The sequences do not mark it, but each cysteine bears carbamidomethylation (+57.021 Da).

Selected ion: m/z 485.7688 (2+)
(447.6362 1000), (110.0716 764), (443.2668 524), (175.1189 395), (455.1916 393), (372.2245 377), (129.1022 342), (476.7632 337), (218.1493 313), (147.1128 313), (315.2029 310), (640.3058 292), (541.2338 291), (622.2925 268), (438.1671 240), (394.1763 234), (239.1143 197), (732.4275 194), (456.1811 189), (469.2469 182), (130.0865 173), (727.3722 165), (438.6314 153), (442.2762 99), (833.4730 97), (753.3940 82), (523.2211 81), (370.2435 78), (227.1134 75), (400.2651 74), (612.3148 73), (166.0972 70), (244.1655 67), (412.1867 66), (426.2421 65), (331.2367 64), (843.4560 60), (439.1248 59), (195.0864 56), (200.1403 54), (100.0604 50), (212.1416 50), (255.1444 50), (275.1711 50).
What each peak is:
| m/z | ion |
|---|---|
| 110.0716 | H immonium |
| 129.1022 | y1-H2O |
| 130.0865 | y1-NH3 |
| 147.1128 | y1 |
| 200.1403 | y2-H2O |
| 218.1493 | y2 |
| 239.1143 | b2 |
| 331.2367 | y3 |
| 476.7632 | parent-H2O^2+ |
| 523.2211 | b5-H2O |
| 541.2338 | b5 |
| 612.3148 | a6 |
| 622.2925 | b6-H2O |
| 640.3058 | b6 |
| 732.4275 | y7 |
| 753.3940 | b7 |
| 833.4730 | y8 |
Best match: HTSSQVIAK
Confidence: 99%
Modifications: none; Calculated mass: 969.5243 Da; Matched intensity: 43%; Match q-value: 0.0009; Observed mass: 969.523 Da; Stretches of unproven order: S3-Q5

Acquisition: Digestion protease: trypsin. Instrument for these spectra: Q Exactive.